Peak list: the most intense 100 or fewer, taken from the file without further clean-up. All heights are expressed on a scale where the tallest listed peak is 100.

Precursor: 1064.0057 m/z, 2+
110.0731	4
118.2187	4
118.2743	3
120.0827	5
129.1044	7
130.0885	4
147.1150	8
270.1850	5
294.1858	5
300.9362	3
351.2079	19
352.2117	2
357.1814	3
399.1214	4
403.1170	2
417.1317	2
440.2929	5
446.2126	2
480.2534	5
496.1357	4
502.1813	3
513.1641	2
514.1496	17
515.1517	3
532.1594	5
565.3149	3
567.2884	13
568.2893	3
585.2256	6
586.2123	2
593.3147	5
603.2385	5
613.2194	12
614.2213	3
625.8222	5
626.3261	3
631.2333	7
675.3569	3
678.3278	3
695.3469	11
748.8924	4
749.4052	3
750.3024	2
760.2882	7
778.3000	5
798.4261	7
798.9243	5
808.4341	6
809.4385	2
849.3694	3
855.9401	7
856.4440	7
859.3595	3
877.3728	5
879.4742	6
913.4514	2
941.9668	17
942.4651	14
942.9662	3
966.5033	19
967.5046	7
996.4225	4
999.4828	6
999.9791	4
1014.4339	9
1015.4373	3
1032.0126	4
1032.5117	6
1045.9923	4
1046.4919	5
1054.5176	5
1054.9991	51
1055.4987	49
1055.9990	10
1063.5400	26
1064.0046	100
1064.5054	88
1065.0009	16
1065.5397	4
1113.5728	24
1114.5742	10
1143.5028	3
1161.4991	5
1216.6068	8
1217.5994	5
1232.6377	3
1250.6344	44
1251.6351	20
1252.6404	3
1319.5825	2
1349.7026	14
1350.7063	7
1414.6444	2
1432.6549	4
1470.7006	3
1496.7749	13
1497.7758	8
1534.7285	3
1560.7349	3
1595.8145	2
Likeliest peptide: EN[+0.9840]GDDVFVHFSAIQSEGFK (0.99)
Formula: C95H135N23O33; Matched intensity: 85%; Backbone bonds with an ion: 18 of 18; Protein's organism: Brochothrix thermosphacta; Order not fixed by the main ion series: none
Assignments:
110.07: immonium H
120.08: immonium F
129.10: y1-H2O
130.09: y1-NH3
147.12: y1
294.19: y2
351.21: y3
352.21: y3 iso1
399.12: b4-H2O
403.12: int N[+0.9840]GDD
417.13: b4
480.25: y4
514.15: b5-H2O
515.15: b5-H2O iso1
532.16: b5
567.29: y5
568.29: y5 iso1
603.24: a6
613.22: b6-H2O
614.22: b6-H2O iso1
625.82: y11++
626.33: y11++ iso1
631.23: b6
675.36: y12++
695.35: y6
748.89: y13++
750.30: a7
760.29: b7-H2O
778.30: b7
798.43: y14++
798.92: y14++ iso1
808.43: y7
809.44: y7 iso1
855.94: y15++
856.44: y15++ iso1
859.36: b8-H2O
877.37: b8
879.47: y8
913.45: y16++
941.97: y17++
942.47: y17++ iso1
942.97: y17++ iso2
966.50: y9
967.50: y9 iso1
996.42: b9-H2O
999.48: y18++
999.98: y18++ iso1
1014.43: b9
1015.44: b9 iso1
1055.00: p-H2O++
1055.50: p-H2O++ iso1
1056.00: p-H2O++ iso2
1064.00: p++
1064.51: p++ iso1
1065.00: p++ iso2
1113.57: y10
1114.57: y10 iso1
1161.50: b10
1250.63: y11
1251.64: y11 iso1
1252.64: y11 iso2
1319.58: b12
1349.70: y12
1350.71: y12 iso1
1414.64: b13-H2O
1432.65: b13
1496.77: y13
1497.78: y13 iso1

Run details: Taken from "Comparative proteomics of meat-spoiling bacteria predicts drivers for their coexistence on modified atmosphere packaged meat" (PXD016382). The sample: material: bacterial cells; medium: meat simulation medium; time: exponential growth phase. Digestion: trypsin. The fragmentation method was HCD, and the measurements were made on Q Exactive HF-X.